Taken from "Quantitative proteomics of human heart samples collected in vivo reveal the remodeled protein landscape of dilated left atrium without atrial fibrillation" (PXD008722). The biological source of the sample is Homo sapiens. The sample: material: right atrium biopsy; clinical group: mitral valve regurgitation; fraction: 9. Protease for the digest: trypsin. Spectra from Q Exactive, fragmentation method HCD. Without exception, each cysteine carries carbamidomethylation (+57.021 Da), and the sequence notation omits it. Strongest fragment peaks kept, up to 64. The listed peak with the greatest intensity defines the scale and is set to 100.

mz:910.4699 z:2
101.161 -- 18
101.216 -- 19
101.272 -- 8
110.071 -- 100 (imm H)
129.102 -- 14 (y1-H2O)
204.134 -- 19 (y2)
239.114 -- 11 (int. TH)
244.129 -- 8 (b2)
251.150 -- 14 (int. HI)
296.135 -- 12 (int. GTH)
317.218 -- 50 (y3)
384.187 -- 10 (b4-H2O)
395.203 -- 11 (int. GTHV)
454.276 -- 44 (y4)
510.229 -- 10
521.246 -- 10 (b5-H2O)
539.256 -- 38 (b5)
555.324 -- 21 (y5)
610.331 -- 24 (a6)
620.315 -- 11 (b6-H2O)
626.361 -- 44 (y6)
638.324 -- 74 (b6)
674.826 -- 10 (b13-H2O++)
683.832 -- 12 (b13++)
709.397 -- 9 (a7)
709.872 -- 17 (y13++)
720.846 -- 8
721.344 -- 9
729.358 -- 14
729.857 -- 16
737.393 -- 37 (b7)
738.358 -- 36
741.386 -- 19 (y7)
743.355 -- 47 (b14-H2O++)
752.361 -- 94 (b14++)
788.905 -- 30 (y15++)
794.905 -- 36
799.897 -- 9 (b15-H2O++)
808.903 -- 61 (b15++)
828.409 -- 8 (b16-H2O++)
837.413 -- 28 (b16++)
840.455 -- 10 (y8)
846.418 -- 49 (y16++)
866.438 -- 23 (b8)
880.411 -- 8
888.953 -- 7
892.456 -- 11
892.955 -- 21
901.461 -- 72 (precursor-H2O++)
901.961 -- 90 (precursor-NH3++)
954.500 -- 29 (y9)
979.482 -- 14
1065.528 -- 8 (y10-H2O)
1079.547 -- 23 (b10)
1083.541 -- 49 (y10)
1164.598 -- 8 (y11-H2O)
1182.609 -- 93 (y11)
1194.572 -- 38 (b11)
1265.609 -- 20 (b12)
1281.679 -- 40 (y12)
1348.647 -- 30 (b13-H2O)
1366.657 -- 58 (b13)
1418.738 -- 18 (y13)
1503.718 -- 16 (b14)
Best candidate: KDGTHVVENVDATHIGK - 99%
Calculated monoisotopic mass: 1818.9224 Da
Intensity explained: 87%
Cleavages seen: 15 of 16
Measured neutral mass: 1818.925 Da